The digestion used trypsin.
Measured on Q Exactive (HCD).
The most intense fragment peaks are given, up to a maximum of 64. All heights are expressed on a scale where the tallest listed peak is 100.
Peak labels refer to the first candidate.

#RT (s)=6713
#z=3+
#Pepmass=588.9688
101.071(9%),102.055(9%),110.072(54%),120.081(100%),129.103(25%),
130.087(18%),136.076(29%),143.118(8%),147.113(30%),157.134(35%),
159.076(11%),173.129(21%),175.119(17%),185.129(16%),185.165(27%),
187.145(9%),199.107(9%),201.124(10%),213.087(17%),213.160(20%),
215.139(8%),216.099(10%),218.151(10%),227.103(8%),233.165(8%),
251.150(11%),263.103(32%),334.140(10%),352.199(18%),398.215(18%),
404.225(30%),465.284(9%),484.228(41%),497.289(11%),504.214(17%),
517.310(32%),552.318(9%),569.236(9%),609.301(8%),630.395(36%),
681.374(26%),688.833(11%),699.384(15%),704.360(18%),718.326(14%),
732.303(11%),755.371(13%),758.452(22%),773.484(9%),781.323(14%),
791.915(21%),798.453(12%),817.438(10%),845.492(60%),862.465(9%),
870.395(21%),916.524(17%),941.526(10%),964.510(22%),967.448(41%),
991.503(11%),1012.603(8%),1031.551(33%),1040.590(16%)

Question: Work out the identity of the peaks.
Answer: 147.113 = y1 +K, 398.215 = y4 +GGH, 497.289 = y5 +V, 755.371 = y7 +EE, 870.395 = y8 +D, 967.448 = y9 +P, 484.228 = y9++, 215.139 = b2 +TI, 352.199 = b3 +H, 465.284 = b4 +L, 552.318 = b5 +S, 699.384 = b6 +F, 798.453 = b7 +V, 129.103 = y1-H2O, 130.087 = y1-NH3, 609.301 = y6-NH3, 681.374 = b6-H2O, 187.145 = a2, 102.055 = imm. E, 110.072 = imm. H, 120.081 = imm. F

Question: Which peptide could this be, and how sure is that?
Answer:
* TIHLSFVPDEEVGGHK	almost certain, 99%

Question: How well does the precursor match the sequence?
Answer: m/z calculated: 588.9687. Resulting error: +0.2 ppm.